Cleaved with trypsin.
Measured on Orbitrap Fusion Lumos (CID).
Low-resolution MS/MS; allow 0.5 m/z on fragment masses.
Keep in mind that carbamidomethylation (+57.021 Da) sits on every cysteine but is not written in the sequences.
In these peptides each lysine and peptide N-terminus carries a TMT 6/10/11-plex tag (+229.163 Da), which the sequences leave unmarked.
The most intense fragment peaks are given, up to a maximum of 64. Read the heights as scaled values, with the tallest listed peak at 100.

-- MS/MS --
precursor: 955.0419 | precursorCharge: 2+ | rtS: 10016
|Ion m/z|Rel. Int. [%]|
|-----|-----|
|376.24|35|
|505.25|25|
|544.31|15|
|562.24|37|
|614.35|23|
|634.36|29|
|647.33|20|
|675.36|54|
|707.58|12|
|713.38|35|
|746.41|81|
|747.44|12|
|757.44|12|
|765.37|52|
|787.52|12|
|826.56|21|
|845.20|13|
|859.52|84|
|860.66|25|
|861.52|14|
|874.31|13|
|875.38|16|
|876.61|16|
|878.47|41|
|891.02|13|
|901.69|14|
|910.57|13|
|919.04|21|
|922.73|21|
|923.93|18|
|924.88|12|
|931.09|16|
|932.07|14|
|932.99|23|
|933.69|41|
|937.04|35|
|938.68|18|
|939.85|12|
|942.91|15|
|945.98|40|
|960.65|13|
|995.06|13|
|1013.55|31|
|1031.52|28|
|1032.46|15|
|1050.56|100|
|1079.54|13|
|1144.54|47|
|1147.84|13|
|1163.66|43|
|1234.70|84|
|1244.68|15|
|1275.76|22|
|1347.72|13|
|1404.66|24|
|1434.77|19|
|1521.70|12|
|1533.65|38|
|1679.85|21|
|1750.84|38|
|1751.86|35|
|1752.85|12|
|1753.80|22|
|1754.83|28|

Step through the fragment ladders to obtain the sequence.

A precursor at m/z 955.0419 with charge 2+ means a neutral mass of 1908.069 Da.

From the C-terminus, the y series, with water plus one proton (19.018) as its origin:
y1 376.24: +357.22 = K(+229.16)
y2 505.25: +129.01 = E
y3 634.36: +129.11 = E
y4 765.37: +131.01 = M
y5 878.47: +113.10 = L/I
y7 1050.56: +172.09 = possibly A + T, or D + G
y8 1163.66: +113.10 = L/I
y9 1234.70: +71.04 = A
y10 1347.72: +113.02 = L/I
y11 1434.77: +87.05 = S
y12 1521.70: +86.93 = S
Difference between MH+ and the last y ion: 387.38 = possibly A + S, or G + T, after taking off the terminal +229.16

b series, N-terminal residue first, counted from a proton (1.007):
b(n) 562.24: +561.23 = an unread stretch
b(n) 675.36: +113.12 = L/I
b(n) 746.41: +71.05 = A
b(n) 859.52: +113.11 = L/I
b(n) 960.65: +101.13 = T
b(n) 1031.52: +70.87 = A
b(n) 1144.54: +113.02 = L/I
b(n) 1275.76: +131.22 = M
b(n) 1404.66: +128.90 = E
b(n) 1533.65: +128.99 = E
From the last b ion up to MH+ less water: 357.42 = K(+229.16)

Partial sequence: (387.38 Da)SSLALTALMEEK. Leu and Ile weigh the same, so both are written L.

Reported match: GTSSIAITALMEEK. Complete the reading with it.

The gap of 387.38 is (+229.16)-GT, calculated 387.232.
The whole peptide comes to 1908.064 Da, against 1908.069 measured.

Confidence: 0.99
Fragment annotation:
- y1, 376.24
- y2, 505.25
- b4-H2O, 544.31
- b4, 562.24
- y3, 634.36
- a5, 647.33
- b5, 675.36
- b6, 746.41
- b6 iso1, 747.44
- y4, 765.37
- b7, 859.52
- b7 iso1, 860.66
- y5, 878.47
- p-H2O²⁺, 945.98
- b8, 960.65
- b9-H2O, 1013.55
- b9, 1031.52
- b9 iso1, 1032.46
- y7, 1050.56
- b10, 1144.54
- y8, 1163.66
- y9, 1234.70
- b11, 1275.76
- y10, 1347.72
- b12, 1404.66
- y11, 1434.77
- y12, 1521.70
- b13, 1533.65